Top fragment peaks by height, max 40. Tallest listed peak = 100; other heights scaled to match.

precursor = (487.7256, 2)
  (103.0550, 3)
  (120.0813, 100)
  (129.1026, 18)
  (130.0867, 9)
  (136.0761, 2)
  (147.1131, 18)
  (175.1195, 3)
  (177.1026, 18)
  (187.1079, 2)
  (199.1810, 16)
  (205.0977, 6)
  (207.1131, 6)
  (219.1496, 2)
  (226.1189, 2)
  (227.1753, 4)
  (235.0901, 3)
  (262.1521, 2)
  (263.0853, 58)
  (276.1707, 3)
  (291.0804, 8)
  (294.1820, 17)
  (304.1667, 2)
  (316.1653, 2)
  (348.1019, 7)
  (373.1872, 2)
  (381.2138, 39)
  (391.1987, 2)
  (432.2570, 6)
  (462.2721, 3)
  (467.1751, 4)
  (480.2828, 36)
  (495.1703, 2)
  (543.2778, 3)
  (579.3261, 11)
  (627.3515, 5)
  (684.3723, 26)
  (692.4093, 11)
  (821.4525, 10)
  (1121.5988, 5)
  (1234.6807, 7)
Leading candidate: C[Pyro-carbamidomethyl]FGFVSFK (confidence 0.75)
Precursor neutral mass: 973.437 Da
Ion assignments: 120.0813 -> imm. F, 129.1026 -> y1-H2O, 130.0867 -> y1-NH3, 147.1131 -> y1, 177.1026 -> int FG-CO, 187.1079 -> int VS, 205.0977 -> int FG, 263.0853 -> a2, 276.1707 -> y2-H2O, 291.0804 -> b2, 294.1820 -> y2, 304.1667 -> int GFV, 348.1019 -> b3, 381.2138 -> y3, 391.1987 -> int GFVS, 462.2721 -> y4-H2O, 467.1751 -> a4, 480.2828 -> y4, 495.1703 -> b4, 627.3515 -> y5, 684.3723 -> y6

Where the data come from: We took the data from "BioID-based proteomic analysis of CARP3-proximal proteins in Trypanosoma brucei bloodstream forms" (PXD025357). Derived from Trypanosoma brucei. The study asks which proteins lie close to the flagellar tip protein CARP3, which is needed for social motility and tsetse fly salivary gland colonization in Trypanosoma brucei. Sample details: material: cells; time: bloodstream form. The peptides result from digestion with trypsin. MS used: Q Exactive. Fragments with a clear isotope pattern were recalculated as singly charged ions.